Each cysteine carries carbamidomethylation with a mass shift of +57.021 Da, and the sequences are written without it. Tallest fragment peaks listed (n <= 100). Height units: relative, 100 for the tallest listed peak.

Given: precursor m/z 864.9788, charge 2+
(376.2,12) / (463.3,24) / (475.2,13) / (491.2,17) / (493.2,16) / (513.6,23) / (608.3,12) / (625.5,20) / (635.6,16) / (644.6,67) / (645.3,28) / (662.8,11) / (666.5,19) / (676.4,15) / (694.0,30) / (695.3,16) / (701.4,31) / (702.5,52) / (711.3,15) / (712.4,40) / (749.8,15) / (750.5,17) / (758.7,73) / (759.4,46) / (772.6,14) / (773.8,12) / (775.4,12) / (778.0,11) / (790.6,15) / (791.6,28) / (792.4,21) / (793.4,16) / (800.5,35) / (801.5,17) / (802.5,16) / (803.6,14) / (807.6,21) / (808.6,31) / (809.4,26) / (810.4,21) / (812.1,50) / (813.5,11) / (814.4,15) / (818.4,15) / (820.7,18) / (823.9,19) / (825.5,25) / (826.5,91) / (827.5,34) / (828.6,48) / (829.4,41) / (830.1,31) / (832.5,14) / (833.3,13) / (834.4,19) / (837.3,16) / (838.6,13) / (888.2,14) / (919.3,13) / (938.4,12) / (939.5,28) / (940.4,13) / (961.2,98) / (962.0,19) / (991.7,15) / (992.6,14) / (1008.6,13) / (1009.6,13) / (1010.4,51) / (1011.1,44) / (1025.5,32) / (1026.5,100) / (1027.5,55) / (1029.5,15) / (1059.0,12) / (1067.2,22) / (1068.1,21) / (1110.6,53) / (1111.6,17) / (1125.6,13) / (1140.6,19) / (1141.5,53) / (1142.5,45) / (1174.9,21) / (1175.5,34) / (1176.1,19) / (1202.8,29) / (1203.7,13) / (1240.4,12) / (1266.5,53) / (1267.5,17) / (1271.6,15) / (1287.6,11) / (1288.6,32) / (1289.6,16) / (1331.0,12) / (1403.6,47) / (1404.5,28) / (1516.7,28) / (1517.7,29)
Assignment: IVIDFDSINSR(+6)PSQK(+4) [very strong]
Mods: a heavy SILAC label on R11 and a SILAC label on K15; Calculated mass: 1727.9451 Da; Mass error: -1.2 ppm; Species: Homo sapiens; Precursor neutral mass: 1727.943 Da
What each peak is: 463.3 -> y4, 712.4 -> y6, 826.5 -> y7, 939.5 -> y8, 1026.5 -> y9, 1141.5 -> y10, 1288.6 -> y11, 1403.6 -> y12, 702.5 -> y12++, 1516.7 -> y13, 808.6 -> y14++, 1266.5 -> b11, 608.3 -> y5-NH3, 1271.6 -> y11-NH3, 827.5 -> y7 M+1, 940.4 -> y8 M+1, 1027.5 -> y9 M+1, 1142.5 -> y10 M+1, 1267.5 -> b11 M+1, 1289.6 -> y11 M+1, 1404.5 -> y12 M+1, 1517.7 -> y13 M+1

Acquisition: Source species: Homo sapiens. Sample details: strain: RPE-1; material: cell lysate; extract: GFP nanotrap immunoprecipitation; silac channels: GFP (light), GFP-SNX3 (medium), GFP-SNX12 (heavy). Proteins were subjected to digestion with trypsin. Fragmentation: CID; instrument: LTQ Orbitrap Velos. Low-resolution MS/MS; allow 0.5 m/z on fragment masses.